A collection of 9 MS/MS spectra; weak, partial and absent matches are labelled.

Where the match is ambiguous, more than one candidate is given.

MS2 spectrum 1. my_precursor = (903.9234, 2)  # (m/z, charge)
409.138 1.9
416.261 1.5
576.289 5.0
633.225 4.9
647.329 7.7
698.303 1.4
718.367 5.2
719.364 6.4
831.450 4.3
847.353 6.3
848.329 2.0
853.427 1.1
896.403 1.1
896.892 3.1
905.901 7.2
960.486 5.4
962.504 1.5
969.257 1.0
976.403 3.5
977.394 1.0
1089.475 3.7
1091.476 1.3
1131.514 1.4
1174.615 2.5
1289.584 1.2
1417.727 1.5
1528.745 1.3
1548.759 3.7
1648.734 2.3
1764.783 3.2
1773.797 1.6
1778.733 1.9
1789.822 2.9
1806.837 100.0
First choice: MEENEK(+86.04)ELAAC(+57.02)QLR
Match confidence: 90%
Lower-ranked matches: none in contention
Precursor mass error: +1.9 ppm; Explained intensity: 76%; Bonds covered: 8 of 13; Order taken from the database: M1-E3, N4-E5, Q12-R14
Matched peaks: 416.261 (y3) | 576.289 (y4) | 647.329 (y5) | 718.367 (y6) | 831.450 (y7) | 960.486 (y8) | 1174.615 (y9) | 1417.727 (y11) | 633.225 (b5) | 847.353 (b6) | 976.403 (b7) | 1089.475 (b8) | 1528.745 (y12-H2O) | 1806.837 (prec)

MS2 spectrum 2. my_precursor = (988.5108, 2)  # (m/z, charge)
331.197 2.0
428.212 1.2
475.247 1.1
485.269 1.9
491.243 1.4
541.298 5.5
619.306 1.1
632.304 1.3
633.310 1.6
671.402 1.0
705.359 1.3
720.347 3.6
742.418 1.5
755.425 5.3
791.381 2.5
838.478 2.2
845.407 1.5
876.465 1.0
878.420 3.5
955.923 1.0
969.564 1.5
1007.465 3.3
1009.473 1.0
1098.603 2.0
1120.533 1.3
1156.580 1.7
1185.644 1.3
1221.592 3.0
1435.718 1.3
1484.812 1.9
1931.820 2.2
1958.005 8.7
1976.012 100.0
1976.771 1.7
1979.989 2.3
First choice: IENALK(+86.04)TIESATQQTDK
Match confidence: 90%
Lower-ranked matches: none in contention
Precursor mass error: -2.0 ppm; Explained intensity: 80%; Bonds covered: 10 of 16; Order taken from the database: I1-A4, Q14-K17
Matched peaks: 491.243 (y4) | 619.306 (y5) | 720.347 (y6) | 791.381 (y7) | 878.420 (y8) | 1007.465 (y9) | 1120.533 (y10) | 1221.592 (y11) | 1435.718 (y12) | 428.212 (b4) | 541.298 (b5) | 755.425 (b6) | 969.564 (b8) | 1098.603 (b9) | 1185.644 (b10) | 838.478 (b7-H2O) | 1976.012 (prec)

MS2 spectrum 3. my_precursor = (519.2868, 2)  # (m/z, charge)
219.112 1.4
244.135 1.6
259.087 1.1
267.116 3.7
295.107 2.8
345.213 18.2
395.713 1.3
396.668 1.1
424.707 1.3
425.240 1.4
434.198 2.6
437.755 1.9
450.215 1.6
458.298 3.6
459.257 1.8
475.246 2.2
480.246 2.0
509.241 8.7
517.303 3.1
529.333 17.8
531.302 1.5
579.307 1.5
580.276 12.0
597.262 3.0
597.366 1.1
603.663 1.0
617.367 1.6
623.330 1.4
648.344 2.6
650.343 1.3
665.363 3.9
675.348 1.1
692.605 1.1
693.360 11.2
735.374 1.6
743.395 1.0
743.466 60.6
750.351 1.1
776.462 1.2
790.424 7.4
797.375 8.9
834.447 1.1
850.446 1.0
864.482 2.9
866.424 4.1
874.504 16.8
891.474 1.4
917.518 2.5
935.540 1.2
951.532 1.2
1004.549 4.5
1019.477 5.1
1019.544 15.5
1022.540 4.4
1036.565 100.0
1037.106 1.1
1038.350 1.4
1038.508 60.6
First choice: YMK(+86.04)AIPTK
Match confidence: 90%
Lower-ranked matches: none in contention
Precursor mass error: -3.5 ppm; Explained intensity: 40%; Bonds covered: 7 of 7; Order taken from the database: none
Matched peaks: 345.213 (y3) | 458.298 (y4) | 529.333 (y5) | 743.466 (y6) | 874.504 (y7) | 437.755 (y7²⁺) | 295.107 (b2) | 509.241 (b3) | 580.276 (b4) | 693.360 (b5) | 790.424 (b6) | 395.713 (b6²⁺) | 891.474 (b7) | 675.348 (b5-H2O) | 267.116 (a2) | 665.363 (a5)

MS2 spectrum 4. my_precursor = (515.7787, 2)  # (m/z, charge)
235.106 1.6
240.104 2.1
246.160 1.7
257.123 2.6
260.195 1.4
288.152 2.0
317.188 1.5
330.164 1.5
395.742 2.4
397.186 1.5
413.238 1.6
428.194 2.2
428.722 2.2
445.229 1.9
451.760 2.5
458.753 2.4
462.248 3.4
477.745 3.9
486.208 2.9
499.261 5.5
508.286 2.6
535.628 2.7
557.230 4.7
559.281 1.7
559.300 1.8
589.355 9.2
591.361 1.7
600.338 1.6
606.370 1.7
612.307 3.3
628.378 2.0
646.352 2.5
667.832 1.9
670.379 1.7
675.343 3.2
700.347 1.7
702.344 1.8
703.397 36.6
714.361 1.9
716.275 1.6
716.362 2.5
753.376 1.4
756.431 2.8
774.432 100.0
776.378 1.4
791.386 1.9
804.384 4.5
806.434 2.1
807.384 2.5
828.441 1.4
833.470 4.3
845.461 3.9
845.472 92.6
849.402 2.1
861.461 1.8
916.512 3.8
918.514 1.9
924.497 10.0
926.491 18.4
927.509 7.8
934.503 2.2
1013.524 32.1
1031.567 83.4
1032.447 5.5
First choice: NAAANDK(+86.04)LK
Match confidence: 70%
Lower-ranked matches: NAAANDKLK(+86.04), 15%
The site of the modification is ambiguous.
Matched peaks under the best match: 260.195 (y2) | 589.355 (y4) | 703.397 (y5) | 774.432 (y6) | 845.472 (y7) | 916.512 (y8) | 458.753 (y8²⁺) | 257.123 (b3) | 557.230 (b6) | 756.431 (y6-H2O) | 828.441 (y7-NH3) | 330.164 (DK(+86.04) internal)

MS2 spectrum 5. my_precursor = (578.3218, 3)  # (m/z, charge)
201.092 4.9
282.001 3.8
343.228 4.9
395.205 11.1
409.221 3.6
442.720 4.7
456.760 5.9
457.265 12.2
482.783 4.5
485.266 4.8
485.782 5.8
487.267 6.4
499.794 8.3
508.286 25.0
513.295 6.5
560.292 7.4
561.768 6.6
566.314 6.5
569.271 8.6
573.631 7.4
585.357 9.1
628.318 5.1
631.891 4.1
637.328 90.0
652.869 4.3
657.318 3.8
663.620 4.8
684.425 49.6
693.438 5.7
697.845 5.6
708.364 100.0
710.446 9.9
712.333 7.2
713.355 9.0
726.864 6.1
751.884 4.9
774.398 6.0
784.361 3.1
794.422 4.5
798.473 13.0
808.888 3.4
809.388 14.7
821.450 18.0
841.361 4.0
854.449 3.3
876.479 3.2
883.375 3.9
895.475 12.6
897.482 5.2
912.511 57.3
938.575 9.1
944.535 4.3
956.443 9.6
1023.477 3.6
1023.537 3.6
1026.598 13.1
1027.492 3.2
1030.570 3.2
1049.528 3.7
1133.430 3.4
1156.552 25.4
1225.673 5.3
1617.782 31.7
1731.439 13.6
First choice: K(+86.04)KELVNNLAEIYGR
Match confidence: 65%
Lower-ranked matches: KK(+86.04)ELVNNLAEIYGR, 25%
The site of the modification is ambiguous.
Matched peaks under the best match: 395.205 (y3) | 508.286 (y4) | 637.328 (y5) | 708.364 (y6) | 821.450 (y7) | 1049.528 (y9) | 343.228 (b2) | 585.357 (b4) | 684.425 (b5) | 798.473 (b6) | 912.511 (b7) | 456.760 (b7²⁺) | 513.295 (b8²⁺) | 1225.673 (b10) | 895.475 (b7-NH3)

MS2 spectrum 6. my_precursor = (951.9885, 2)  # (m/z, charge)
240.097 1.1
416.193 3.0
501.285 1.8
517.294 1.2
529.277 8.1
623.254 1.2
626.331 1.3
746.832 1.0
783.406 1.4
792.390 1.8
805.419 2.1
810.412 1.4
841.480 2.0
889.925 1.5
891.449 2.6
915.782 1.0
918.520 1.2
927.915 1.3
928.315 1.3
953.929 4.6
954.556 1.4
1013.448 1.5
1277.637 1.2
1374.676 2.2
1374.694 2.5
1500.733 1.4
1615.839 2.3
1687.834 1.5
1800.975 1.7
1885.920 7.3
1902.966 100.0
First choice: WTQLPK(+86.04)C(+57.02)VATDQLEK
Match confidence: 25%
Lower-ranked matches: WTQLPKC(+57.02)VATDQLEK(+86.04), 10%
The site of the modification is ambiguous.
Matched peaks under the best match: 517.294 (y4) | 1277.637 (y10) | 1374.694 (y11) | 1615.839 (y13) | 416.193 (b3) | 529.277 (b4) | 626.331 (b5) | 501.285 (a4) | 1902.966 (prec)

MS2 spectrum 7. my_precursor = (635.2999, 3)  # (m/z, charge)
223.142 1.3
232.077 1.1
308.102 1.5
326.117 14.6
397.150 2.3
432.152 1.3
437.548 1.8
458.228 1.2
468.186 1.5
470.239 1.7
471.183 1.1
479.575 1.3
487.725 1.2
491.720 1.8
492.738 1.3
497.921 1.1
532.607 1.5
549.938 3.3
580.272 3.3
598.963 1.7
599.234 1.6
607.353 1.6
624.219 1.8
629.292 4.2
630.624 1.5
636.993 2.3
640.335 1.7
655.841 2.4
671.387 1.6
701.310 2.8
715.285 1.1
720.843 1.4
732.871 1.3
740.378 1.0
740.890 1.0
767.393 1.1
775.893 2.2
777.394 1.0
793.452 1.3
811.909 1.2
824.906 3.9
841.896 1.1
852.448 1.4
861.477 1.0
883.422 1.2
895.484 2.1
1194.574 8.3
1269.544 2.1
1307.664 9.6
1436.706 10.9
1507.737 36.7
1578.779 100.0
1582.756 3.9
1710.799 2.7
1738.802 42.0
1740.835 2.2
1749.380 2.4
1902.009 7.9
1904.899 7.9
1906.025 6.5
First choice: HMGLFDHAAK(+86.04)IEAAC(+57.02)F
Match confidence: 40%
Lower-ranked matches: none in contention
Matched peaks: 326.117 (y2) | 397.150 (y3) | 468.186 (y4) | 701.310 (b6) | 1194.574 (b10) | 1307.664 (b11) | 1436.706 (b12) | 1507.737 (b13) | 1578.779 (b14) | 1738.802 (b15) | 629.292 (prec-H2O³⁺) | 232.077 (AC(+57.02) internal) | 432.152 (EAAC(+57.02) internal)

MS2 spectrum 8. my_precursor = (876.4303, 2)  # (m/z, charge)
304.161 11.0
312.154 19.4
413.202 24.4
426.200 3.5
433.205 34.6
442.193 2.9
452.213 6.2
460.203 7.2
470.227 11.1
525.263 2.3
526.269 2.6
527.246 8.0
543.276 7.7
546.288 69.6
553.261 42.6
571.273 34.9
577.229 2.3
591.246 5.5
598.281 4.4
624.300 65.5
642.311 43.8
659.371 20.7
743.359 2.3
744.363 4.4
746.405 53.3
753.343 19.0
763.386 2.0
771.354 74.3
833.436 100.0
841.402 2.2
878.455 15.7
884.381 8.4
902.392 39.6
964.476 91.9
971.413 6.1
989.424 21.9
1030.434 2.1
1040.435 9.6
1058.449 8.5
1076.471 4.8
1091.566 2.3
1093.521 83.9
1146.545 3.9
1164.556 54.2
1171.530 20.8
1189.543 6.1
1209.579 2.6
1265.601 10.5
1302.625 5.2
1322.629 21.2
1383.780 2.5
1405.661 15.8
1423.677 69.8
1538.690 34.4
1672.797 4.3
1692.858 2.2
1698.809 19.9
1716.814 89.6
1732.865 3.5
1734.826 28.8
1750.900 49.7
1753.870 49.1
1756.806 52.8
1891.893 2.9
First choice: QK(+72.02)TGTAEMSSILEER
Match confidence: 90%
Lower-ranked matches: none in contention
Precursor mass error: +3.0 ppm; Explained intensity: 64%; Bonds covered: 12 of 14; Order taken from the database: Q1-K2, E14-R15
Matched peaks: 304.161 (y2) | 433.205 (y3) | 546.288 (y4) | 659.371 (y5) | 746.405 (y6) | 833.436 (y7) | 964.476 (y8) | 1093.521 (y9) | 1164.556 (y10) | 1265.601 (y11) | 1322.629 (y12) | 1423.677 (y13) | 1146.545 (y10-H2O) | 624.300 (y11-H2O²⁺) | 1405.661 (y13-H2O) | 312.154 (b2-NH3) | 413.202 (b3-NH3) | 470.227 (b4-NH3) | 571.273 (b5-NH3) | 642.311 (b6-NH3) | 771.354 (b7-NH3) | 902.392 (b8-NH3) | 989.424 (b9-NH3) | 1189.543 (b11-NH3) | 1302.625 (b12-NH3)

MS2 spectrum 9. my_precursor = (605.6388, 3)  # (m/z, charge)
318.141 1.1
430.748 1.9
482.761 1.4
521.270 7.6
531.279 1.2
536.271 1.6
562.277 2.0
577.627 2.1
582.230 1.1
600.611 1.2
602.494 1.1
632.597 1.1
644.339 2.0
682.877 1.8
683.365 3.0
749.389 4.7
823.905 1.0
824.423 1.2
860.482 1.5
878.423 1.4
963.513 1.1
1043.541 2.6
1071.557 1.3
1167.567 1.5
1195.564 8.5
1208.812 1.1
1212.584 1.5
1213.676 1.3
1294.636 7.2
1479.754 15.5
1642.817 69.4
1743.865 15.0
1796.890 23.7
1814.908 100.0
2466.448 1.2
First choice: ATYDKLC(+57.02)K(+86.04)EVPNYK
Match confidence: 90%
Lower-ranked matches: none in contention
Precursor mass error: +1.4 ppm; Explained intensity: 80%; Bonds covered: 8 of 13; Order taken from the database: D4-L6, P11-K14
Matched peaks: 521.270 (y4) | 749.389 (y6) | 963.513 (y7) | 562.277 (y8²⁺) | 1479.754 (y11) | 1642.817 (y12) | 1743.865 (y13) | 1195.564 (b9) | 1294.636 (b10) | 318.141 (b3-H2O) | 1167.567 (a9) | 1814.908 (prec)

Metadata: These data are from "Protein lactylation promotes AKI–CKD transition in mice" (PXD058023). Sample species: Mus musculus. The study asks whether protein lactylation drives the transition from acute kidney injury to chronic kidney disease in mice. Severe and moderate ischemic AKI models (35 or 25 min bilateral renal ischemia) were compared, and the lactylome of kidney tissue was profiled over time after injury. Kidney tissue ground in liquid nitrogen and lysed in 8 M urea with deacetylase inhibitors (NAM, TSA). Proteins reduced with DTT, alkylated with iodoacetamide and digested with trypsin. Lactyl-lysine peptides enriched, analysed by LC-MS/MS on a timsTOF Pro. Proteins were digested with trypsin. Instrument used: timsTOF Pro. Charge deconvolution was applied to those fragments whose charge was readable.